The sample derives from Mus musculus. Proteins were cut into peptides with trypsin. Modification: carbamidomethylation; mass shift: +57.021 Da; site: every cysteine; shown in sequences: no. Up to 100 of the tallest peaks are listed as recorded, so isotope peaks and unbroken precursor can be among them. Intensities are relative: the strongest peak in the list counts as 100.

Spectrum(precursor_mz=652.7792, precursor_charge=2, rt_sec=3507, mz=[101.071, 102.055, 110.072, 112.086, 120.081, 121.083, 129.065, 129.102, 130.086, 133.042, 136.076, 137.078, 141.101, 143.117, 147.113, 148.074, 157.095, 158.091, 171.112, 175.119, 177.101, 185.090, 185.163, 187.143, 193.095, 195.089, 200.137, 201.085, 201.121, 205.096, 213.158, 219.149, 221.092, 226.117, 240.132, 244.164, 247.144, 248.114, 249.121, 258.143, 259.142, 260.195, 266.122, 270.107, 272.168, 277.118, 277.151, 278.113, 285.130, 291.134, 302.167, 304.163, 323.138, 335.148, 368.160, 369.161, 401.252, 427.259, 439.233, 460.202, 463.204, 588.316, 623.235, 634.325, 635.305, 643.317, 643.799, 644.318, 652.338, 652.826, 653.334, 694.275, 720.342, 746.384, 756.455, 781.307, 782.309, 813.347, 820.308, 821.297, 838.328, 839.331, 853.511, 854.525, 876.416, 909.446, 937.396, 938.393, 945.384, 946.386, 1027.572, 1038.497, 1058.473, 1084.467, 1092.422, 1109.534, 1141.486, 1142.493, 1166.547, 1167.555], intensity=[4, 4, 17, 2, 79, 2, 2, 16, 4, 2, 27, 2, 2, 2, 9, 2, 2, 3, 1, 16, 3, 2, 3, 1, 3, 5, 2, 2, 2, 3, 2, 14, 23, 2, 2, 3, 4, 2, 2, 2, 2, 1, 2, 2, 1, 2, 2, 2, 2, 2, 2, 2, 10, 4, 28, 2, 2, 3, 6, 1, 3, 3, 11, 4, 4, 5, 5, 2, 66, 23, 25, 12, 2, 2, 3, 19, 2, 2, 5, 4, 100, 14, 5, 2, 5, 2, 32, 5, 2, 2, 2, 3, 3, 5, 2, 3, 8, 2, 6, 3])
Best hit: YGFVGSACQCR - 99%
PTMs: only the fixed ones
Theoretical neutral mass: 1303.5438 Da
Matched intensity: 60%
Bonds covered: 10 of 10
Protein match: Integrin beta-2-like protein (Itgb2l, Q3UV74)
Residues: 538-548
Protein's organism: Mus musculus
Assigned peaks:
175.119 y1
335.148 y2
463.204 y3
623.235 y4
694.275 y5
781.307 y6
838.328 y7
937.396 y8
1084.467 y9
1141.486 y10
221.092 b2
368.160 b3
158.091 y1-NH3
821.297 y7-NH3
460.202 y8-H2O^2
193.095 a2
129.102 VG-CO internal
157.095 VG internal
177.101 GF-CO internal
205.096 GF internal
219.149 FV-CO internal
247.144 FV internal
304.163 GFV internal
101.071 immonium Q
112.086 immonium R-NH3
120.081 immonium F
133.042 immonium C(cam)
136.076 immonium Y
121.083 immonium F iso1
137.078 immonium Y iso1
369.161 b3 iso1
782.309 y6 iso1
839.331 y7 iso1
938.393 y8 iso1
1142.493 y10 iso1